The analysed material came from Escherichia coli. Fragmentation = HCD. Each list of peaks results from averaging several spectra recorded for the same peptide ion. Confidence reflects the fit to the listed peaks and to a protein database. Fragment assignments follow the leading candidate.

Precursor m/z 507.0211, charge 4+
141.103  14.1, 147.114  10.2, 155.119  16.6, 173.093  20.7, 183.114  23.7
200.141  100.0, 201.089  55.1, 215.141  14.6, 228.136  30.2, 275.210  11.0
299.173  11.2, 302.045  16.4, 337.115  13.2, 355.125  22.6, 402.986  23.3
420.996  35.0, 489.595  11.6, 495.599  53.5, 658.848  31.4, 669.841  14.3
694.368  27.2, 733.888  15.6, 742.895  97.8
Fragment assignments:
y1: 147.114
y2: 275.210
y12 2+: 658.848
y13 2+: 694.368
y14 2+: 742.895
y14 3+: 495.599
b2: 228.136
b3: 299.173
y14-H2O 2+: 733.888
a2: 200.141
int(AE-CO): 173.093
int(AE): 201.089
Match: NLAELPASAAHSHQHSVKK, 90%
Chemical formula: C87H141N29O27